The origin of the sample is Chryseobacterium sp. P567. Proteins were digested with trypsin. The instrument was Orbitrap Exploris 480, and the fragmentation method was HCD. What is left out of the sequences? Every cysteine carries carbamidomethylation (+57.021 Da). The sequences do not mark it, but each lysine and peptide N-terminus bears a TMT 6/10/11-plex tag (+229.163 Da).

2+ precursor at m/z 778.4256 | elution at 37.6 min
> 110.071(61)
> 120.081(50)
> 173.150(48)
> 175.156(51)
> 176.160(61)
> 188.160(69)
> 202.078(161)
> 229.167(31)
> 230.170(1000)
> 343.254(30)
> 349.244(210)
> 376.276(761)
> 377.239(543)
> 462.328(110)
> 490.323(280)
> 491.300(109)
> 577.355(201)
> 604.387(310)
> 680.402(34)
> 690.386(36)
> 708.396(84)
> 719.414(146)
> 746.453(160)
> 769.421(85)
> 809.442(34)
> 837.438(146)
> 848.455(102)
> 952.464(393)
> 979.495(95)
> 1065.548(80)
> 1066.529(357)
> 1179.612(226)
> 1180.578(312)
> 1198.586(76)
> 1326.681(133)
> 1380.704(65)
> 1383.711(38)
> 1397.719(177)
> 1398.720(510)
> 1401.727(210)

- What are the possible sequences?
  {"FISMEN[Deamidated]LDK": "99%"}

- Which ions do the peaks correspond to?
  - 120.08: immonium F
- 230.17: intact tag
- 349.24: a1
- 376.28: y1
- 377.24: b1
- 462.33: a2
- 490.32: b2
- 491.30: y2
- 577.36: b3
- 604.39: y3
- 680.40: a4
- 690.39: b4-18
- 708.40: b4
- 719.41: y4
- 769.42: p-18^2
- 809.44: a5
- 837.44: b5
- 848.46: y5
- 952.46: b6
- 979.50: y6
- 1065.55: b7
- 1066.53: y7
- 1179.61: y8
- 1180.58: b8

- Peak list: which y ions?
  y1, y2, y3, y4, y5, y6, y7 and y8.

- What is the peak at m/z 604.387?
  The peak at m/z 604.387 is assigned to y3, which represents the last 3 residues (LDK), charge 1+.

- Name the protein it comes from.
  Isopentenyl-diphosphate delta-isomerase (EU348_09215, A0A411DLW4, Chryseobacterium indologenes), residues 137 to 145.